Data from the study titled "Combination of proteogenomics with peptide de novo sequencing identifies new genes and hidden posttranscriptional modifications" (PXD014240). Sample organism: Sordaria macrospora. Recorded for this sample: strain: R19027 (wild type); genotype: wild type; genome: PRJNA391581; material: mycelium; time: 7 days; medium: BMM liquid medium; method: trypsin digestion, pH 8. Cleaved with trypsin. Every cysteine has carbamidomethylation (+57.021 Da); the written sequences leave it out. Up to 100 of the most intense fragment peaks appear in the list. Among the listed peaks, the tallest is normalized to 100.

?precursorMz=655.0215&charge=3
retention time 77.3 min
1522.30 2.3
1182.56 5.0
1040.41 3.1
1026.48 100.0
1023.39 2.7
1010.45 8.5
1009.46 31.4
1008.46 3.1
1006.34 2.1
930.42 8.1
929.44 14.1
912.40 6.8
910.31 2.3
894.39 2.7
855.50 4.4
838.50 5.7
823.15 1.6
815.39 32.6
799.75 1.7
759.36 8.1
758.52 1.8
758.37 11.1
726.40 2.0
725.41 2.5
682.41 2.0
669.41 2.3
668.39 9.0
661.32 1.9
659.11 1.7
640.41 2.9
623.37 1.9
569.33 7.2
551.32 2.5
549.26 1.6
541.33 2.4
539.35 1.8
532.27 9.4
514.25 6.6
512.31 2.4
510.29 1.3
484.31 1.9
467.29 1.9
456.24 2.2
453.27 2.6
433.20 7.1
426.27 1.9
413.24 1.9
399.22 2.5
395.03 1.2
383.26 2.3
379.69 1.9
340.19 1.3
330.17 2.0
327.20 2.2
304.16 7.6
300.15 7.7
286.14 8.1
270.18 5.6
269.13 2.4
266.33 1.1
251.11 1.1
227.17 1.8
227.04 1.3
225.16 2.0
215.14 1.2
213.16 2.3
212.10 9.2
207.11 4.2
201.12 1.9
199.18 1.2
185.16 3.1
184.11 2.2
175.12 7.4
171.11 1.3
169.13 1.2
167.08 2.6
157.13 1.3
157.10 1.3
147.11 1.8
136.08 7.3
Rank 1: VGELLGVIGVPNGPEVEER
Reliability: near certain, 99%
Molecular formula: C86H143N23O29
Error: +0.2 ppm
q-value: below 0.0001
From protein: 5',5'''-P-1,P-4-tetraphosphate phosphorylase 2 (SMACR_12879, A0A8S8ZGK1)
Protein positions: 386-404
Neutral mass: 1962.043 Da
Residues whose order the peaks leave open: V1-G2
Explained peaks:
175.12 → y(1)
304.16 → y(2)
433.20 → y(3)
532.27 → y(4)
661.32 → y(5)
758.37 → y(6)
379.69 → y(6)++
815.39 → y(7)
929.44 → y(8)
1026.48 → y(9)
1182.56 → y(11)
157.10 → b(2)
286.14 → b(3)
399.22 → b(4)
512.31 → b(5)
569.33 → b(6)
668.39 → b(7)
838.50 → b(9)
912.40 → y(8)-NH3
1008.46 → y(9)-H2O
1009.46 → y(9)-NH3
551.32 → b(6)-H2O
541.33 → a(6)
171.11 → int(LG)
184.11 → int(PN-CO)
185.16 → int(VI-CO)
199.18 → int(LL-CO)
212.10 → int(PN)
213.16 → int(VI)
227.17 → int(LL)
269.13 → int(PNG)
270.18 → int(LGV)
300.15 → int(GEL)
327.20 → int(GVIG)
383.26 → int(LLGV)
413.24 → int(GELL)